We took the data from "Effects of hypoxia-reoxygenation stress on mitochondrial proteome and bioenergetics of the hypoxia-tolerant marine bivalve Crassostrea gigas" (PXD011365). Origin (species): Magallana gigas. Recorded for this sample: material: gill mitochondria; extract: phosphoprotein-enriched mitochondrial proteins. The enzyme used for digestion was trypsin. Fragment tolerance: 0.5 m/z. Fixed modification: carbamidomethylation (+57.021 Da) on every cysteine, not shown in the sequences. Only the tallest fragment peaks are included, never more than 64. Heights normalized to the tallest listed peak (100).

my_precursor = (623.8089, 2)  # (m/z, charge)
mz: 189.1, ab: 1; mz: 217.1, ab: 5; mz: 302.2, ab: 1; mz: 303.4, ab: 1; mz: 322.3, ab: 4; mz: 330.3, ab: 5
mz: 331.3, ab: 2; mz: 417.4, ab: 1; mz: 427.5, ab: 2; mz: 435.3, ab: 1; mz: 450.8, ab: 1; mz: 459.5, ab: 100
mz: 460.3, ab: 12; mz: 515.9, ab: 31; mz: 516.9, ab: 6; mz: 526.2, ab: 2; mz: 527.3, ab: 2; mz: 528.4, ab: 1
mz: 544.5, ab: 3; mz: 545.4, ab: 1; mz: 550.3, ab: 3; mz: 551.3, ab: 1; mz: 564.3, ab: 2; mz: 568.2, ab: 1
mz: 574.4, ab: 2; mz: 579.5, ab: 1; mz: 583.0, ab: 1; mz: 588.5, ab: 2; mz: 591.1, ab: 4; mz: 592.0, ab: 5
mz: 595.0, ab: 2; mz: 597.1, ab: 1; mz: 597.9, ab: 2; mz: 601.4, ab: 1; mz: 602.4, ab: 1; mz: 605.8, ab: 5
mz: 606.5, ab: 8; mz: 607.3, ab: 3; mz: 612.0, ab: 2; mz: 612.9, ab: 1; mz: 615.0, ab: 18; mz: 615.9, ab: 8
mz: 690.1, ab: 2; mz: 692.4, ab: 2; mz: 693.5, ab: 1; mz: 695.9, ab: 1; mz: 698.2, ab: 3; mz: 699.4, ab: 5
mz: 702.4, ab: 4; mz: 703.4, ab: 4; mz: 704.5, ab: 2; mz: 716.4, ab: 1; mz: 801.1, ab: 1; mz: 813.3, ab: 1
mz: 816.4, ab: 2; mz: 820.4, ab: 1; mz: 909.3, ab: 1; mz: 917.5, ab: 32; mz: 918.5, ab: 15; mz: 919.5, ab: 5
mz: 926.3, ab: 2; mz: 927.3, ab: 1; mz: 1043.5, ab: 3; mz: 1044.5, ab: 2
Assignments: 917.5 -> y8, 459.5 -> y8 2+, 515.9 -> y9 2+, 217.1 -> b2, 330.3 -> b3, 1043.5 -> b9, 615.0 -> precursor-H2O 2+, 918.5 -> y8 iso1, 1044.5 -> b9 iso1
Proposed peptides:
1. SEIPQQM[Oxidation]NVGK (98%)
Molecular formula: C51H87N15O19S; Monoisotopic mass: 1245.6023 Da; Error: +0.7 ppm; Share of listed intensity explained: 60%; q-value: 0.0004; Measured neutral mass: 1245.603 Da